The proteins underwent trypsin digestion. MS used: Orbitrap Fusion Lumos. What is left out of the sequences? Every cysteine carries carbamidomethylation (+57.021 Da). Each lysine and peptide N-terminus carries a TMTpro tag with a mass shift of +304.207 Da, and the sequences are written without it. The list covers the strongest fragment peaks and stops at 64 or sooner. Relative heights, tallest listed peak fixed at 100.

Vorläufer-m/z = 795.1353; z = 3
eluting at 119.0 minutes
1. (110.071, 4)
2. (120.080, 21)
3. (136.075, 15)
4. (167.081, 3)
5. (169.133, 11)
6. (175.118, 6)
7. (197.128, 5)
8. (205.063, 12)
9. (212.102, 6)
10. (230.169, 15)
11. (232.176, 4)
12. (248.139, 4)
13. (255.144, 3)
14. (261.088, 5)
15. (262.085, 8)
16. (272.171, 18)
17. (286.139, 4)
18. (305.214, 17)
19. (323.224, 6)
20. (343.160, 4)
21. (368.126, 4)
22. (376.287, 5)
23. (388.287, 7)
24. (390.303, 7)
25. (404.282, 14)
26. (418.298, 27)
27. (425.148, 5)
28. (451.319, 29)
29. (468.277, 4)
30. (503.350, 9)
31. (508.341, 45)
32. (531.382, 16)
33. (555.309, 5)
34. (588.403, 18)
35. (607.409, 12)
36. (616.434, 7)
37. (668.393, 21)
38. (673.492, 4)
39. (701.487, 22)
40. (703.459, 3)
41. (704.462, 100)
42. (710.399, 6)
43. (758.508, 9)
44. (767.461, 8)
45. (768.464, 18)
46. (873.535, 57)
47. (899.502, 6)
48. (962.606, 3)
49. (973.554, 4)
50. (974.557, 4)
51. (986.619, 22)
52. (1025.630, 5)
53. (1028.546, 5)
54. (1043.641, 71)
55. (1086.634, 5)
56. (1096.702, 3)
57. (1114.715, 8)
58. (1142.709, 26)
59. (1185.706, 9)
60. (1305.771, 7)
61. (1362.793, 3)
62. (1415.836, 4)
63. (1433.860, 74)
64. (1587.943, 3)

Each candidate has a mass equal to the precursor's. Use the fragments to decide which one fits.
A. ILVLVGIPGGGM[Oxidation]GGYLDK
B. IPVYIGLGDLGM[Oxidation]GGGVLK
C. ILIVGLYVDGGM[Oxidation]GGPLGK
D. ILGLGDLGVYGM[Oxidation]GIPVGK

Answer: D
Matched b and y ions per candidate: 4 for A, 2 for B, 4 for C and 15 for D.

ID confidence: 0.99
Ions assigned: y1 451.319, y2 508.341, y3 607.409, y4 704.462, b1 418.298, b2 531.382, b3 588.403, b4 701.487, b5 758.508, b6 873.535, b7 986.619, b8 1043.641, b9 1142.709, b10 1305.771, b11 1362.793, b8-H2O 1025.630, a1 390.303, a4 673.492, a9 1114.715, internal-PV-CO 169.133, internal-PV 197.128, internal-GM[Oxidation] 205.063, internal-GM[Oxidation]G 262.085, internal-LGD 286.139, internal-GLGD 343.160, internal-YGM[Oxidation] 368.126, internal-YGM[Oxidation]G 425.148, Imm-Y 136.075, cleaved tag 305.214